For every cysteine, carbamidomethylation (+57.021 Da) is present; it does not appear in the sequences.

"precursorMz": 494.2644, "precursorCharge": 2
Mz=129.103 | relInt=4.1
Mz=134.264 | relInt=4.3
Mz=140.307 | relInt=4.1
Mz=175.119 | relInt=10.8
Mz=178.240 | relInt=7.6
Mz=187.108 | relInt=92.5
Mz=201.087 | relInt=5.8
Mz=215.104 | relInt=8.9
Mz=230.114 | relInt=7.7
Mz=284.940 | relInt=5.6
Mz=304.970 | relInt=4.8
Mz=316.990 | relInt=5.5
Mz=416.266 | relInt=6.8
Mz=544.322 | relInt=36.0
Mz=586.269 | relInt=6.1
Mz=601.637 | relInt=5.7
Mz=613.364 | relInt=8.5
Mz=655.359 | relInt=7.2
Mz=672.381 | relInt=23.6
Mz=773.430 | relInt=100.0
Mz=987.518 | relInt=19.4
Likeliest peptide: DVTQQQLR
How sure: 0.99
Formula: C40H70N14O15
Bond coverage: 5 of 7
Observed mass: 986.514 Da
Stretches of unproven order: D1-V2, Q6-L7
Annotation:
175.12 y1
187.11 a2
215.10 b2
230.11 internal TQ
416.27 y3
544.32 y4
655.36 y5-NH3
672.38 y5
773.43 y6

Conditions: Species in the dataset: Spodoptera frugiperda and Trichoplusia ni. Sample details: strain: High Five; material: cells; extract: tryptic peptides, high pH reversed-phase prefractionated; method: MaxQuant Andromeda peak list, HCD FTMS. Proteolytic enzyme: trypsin. Peaks come from MaxQuant's processed lists, in which most multiply charged fragments are given as 1+.